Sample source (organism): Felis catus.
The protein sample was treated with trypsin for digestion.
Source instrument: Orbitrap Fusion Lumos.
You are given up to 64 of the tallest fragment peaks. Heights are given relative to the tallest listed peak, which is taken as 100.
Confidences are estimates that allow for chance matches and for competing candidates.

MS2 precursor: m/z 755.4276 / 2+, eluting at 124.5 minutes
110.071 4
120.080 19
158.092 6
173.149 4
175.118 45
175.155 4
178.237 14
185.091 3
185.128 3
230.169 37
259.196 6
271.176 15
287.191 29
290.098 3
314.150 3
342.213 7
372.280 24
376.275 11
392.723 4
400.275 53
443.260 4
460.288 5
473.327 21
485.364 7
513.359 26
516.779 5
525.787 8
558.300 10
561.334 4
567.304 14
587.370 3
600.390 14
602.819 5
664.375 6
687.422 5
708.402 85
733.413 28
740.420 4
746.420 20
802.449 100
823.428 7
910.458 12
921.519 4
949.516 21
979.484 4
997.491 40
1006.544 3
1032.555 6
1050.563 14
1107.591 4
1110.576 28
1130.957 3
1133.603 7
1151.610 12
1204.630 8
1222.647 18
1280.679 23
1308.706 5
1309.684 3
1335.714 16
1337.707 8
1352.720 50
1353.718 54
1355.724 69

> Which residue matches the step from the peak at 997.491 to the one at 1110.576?
The gap is 113.085, which matches leucine or isoleucine (L/I), residue mass 113.084.

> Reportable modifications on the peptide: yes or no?
Yes. Modification(s): a TMT 6/10/11-plex tag on the N-terminus.

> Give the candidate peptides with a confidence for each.
(+229.16)-GLISSDFTTALR
Certainty: 99%

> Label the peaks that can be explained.
120.080,Imm-F
158.092,y1-NH3
175.118,y1
185.128,int(AL)
230.169,intact tag
259.196,a1
271.176,y2-NH3
287.191,b1
290.098,int(SSD)
342.213,y3-NH3
372.280,a2
400.275,b2
443.260,y4-NH3
460.288,y4
485.364,a3
513.359,b3
561.334,y5
600.390,b4
687.422,b5
708.402,y6
746.420,precursor-H2O++
802.449,b6
823.428,y7
910.458,y8
921.519,a7
949.516,b7
979.484,y9-H2O
997.491,y9
1032.555,b8-H2O
1050.563,b8
1110.576,y10
1133.603,b9-H2O
1151.610,b9
1204.630,b10-H2O
1222.647,b10

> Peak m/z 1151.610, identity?
Ion: b9. m/z: 1151.610. Corresponds to the first 9 residues (GLISSDFTT), charge 1+.